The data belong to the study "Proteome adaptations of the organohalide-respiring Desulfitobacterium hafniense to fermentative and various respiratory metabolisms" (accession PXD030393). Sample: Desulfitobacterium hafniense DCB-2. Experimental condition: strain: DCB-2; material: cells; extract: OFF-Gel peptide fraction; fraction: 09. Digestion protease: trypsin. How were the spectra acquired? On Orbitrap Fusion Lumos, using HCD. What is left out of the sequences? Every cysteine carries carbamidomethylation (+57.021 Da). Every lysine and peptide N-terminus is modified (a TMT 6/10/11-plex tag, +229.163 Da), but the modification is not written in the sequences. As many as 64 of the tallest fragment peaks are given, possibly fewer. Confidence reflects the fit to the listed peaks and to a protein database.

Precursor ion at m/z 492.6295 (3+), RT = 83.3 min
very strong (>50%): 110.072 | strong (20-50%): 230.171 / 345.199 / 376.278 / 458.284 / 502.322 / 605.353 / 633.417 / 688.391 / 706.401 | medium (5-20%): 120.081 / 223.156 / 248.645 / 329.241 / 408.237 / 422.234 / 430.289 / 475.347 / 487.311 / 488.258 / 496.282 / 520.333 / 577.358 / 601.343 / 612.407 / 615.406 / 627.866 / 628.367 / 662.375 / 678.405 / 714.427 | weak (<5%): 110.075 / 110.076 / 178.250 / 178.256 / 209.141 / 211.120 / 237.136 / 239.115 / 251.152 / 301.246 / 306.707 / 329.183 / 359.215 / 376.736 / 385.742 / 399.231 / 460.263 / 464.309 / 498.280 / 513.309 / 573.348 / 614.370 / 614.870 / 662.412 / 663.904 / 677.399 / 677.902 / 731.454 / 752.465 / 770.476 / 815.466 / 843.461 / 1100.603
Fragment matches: -
Best match: none found
Observed mass: 1474.867 Da